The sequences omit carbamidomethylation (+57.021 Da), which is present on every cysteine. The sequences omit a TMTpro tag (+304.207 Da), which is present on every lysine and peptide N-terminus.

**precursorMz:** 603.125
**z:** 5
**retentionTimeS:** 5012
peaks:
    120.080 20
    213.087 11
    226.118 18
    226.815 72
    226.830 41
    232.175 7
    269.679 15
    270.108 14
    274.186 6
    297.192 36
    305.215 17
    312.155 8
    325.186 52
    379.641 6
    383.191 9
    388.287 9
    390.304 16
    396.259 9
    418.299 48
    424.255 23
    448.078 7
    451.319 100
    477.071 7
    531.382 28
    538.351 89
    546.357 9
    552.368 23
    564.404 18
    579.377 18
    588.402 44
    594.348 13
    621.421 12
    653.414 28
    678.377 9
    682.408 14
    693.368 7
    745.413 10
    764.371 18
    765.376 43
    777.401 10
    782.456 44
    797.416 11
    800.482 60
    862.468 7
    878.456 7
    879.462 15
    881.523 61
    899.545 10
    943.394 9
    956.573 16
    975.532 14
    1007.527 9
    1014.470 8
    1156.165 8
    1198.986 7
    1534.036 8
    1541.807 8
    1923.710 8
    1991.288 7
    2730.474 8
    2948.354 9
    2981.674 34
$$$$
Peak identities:
m/z 451.319: y1 +K
m/z 538.351: y2 +S
m/z 269.679: y2++
m/z 797.416: y11++
m/z 418.299: b1 +L
m/z 531.382: b2 +L
m/z 588.402: b3 +G
m/z 800.482: b5 +PD
m/z 899.545: b6 +V
m/z 956.573: b7 +G
m/z 1007.527: b16-H2O++
m/z 390.304: a1
m/z 270.108: internal GPD
m/z 312.155: internal PDV
m/z 383.191: internal LGPD
m/z 120.080: immonium F
m/z 305.215: intact tag
Top candidate: LLGPDVGFDSINDRPMAEELSK
Probability correct: 0.90
Elemental formula: C120[13C]14H217N29[15N]4O42S | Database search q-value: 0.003 | Neutral mass: 3010.589 Da | Stretches of unproven order: P4-D5, F8-I11, N12-L20

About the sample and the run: Enzyme used for proteolysis: trypsin. Mass spectrometer used: Orbitrap Fusion Lumos.